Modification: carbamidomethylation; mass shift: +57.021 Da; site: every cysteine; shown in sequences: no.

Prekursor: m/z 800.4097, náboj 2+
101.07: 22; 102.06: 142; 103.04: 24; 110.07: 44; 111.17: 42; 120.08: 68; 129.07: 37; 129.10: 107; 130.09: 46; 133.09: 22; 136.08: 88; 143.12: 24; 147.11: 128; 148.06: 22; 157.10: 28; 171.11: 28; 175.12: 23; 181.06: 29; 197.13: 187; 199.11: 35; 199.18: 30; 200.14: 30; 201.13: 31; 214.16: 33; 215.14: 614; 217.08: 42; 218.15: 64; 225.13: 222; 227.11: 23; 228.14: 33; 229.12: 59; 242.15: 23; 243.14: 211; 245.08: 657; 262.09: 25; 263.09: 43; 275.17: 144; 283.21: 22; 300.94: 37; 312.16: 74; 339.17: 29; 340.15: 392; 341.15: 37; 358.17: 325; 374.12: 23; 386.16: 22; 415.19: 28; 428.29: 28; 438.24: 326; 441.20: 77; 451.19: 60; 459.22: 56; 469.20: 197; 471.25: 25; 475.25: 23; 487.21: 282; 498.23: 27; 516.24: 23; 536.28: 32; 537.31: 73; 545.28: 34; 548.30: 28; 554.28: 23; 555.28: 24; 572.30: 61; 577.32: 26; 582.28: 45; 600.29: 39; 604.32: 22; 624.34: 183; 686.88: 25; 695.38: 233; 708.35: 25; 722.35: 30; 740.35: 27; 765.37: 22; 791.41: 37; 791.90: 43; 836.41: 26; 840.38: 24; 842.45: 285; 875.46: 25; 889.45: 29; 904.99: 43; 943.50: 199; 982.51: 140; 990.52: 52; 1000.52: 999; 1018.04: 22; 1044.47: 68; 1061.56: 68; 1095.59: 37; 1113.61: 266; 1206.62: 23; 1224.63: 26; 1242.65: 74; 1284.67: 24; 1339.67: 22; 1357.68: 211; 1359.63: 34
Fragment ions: {"y1": 147.11, "y2": 218.15, "y3": 275.17, "y4": 438.24, "y5": 537.31, "y6": 624.34, "y7": 695.38, "y8": 842.45, "y9": 943.50, "y10": 1000.52, "y11": 1113.61, "y12": 1242.65, "y13": 1357.68, "b2": 243.14, "b3": 358.17, "b4": 487.21, "b5": 600.29, "y1-H2O": 129.10, "y1-NH3": 130.09, "y2-H2O": 200.14, "y2-NH3": 201.13, "y10-H2O": 982.51, "y11-H2O": 1095.59, "y11-H2O²⁺": 548.30, "y13-H2O": 1339.67, "b2-H2O": 225.13, "b3-H2O": 340.15, "b4-H2O": 469.20, "b5-H2O": 582.28, "b7-H2O": 740.35, "a1": 102.06, "a2": 215.14, "a4": 459.22, "a5": 572.30, "p-H2O²⁺": 791.41, "p-NH3²⁺": 791.90, "internal GA-CO": 101.07, "internal GA": 129.07, "internal LG-CO": 143.12, "internal LG": 171.11, "internal DE-CO": 217.08, "internal ID": 229.12, "internal DE": 245.08, "internal DELG": 415.19, "internal IDEL": 471.25, "immonium F": 120.08, "immonium Y": 136.08}
Call: EIDELGTFASVYGAK, confident, 99%
Modifications: none | Theoretical neutral mass: 1598.7828 Da | Matched intensity: 80% | Bond coverage: 13 of 14 | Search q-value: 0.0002 | Source protein: Aspartate--tRNA(Asp/Asn) ligase (aspS, A0AAW9K0X2) | Taxon: Carnobacterium maltaromaticum | Measured neutral mass: 1598.805 Da

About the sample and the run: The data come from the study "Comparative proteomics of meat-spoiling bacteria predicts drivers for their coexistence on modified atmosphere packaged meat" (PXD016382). Sample details: material: bacterial cells; medium: meat simulation medium; time: exponential growth phase. Protease: trypsin. Tandem mass spectra were obtained on Q Exactive HF-X by means of HCD fragmentation.